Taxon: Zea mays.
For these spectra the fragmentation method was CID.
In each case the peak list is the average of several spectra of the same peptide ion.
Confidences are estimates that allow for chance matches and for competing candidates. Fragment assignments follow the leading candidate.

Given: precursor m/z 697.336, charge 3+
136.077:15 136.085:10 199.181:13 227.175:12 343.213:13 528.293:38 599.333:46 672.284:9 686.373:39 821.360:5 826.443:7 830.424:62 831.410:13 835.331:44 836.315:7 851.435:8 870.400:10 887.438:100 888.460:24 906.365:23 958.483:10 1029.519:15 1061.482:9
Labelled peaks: 887.44 y10, 830.42 y9, 599.33 y6, 686.37 y7, 528.29 y5, 136.08 imm. Y, 1029.52 y12, 199.18 a2, 343.21 y3, 227.18 b2, 958.48 y11, 870.40 y10-NH3, 1061.48 b9
Peptide matches:
  ILPW(ox)GDEAYAAGGSSAANAPR - fairly confident, 90%
PTMs: oxidation on W4
Monoisotopic mass: 2088.9865 Da
Intensity explained: 72%
Bond coverage: 9 of 20
Order not shown by the fragments: P3-Y9, G13-S14, A17-N18, A19-R21